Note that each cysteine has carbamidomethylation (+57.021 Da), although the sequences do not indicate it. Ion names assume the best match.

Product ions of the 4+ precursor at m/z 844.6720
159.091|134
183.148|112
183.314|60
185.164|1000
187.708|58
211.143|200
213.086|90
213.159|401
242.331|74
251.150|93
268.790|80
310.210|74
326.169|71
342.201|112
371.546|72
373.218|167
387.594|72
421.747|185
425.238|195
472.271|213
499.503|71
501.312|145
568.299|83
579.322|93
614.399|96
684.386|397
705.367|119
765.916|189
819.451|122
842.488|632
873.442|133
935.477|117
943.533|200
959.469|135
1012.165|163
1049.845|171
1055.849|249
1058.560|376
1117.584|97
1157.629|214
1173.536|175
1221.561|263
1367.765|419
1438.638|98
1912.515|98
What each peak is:
159.091,imm W
183.148,internal PL-CO
185.164,a(2)
211.143,internal PL
213.159,b(2)
310.210,internal PLV
342.201,b(3)
373.218,y(3)
421.747,y(7)(2+)
425.238,b(4)-H2O
472.271,y(8)(2+)
501.312,y(4)
579.322,y(10)(2+)
614.399,y(5)
684.386,y(12)(2+)
765.916,y(13)(2+)
842.488,y(7)
873.442,y(24)(3+)
935.477,y(25)(3+)
943.533,y(8)
1012.165,y(27)(3+)
1058.560,y(9)
1157.629,y(10)
1367.765,y(12)
First choice: VIETEWGDGGVHSTTLYYPLVDTPMIKPTR (fairly high)
PTMs: none
Theoretical neutral mass: 3374.6857 Da
Intensity explained: 72%
Protein: Short-chain dehydrogenase/reductase SDR (MSMEI_1041, I7G2Y6)
Neutral mass: 3374.659 Da
Order taken from the database: V1-I2, T4-E5, G7-Y17, P19-L20, P24-M25, P28-R30

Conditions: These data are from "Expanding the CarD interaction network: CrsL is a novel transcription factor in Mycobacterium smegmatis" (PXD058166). The sample was taken from Mycolicibacterium smegmatis. Sample details: material: cells; genotype: ApeB-FLAG; treatment: anhydrotetracycline induction; dose: 10 ng/mL anhydrotetracycline; time: stationary phase (24 h); medium: Middlebrook 7H9 with 0.2% glycerol and 0.05% Tween 80; extract: anti-FLAG immunoprecipitation eluate. The proteins underwent trypsin digestion. Measured on Orbitrap Fusion Lumos (HCD).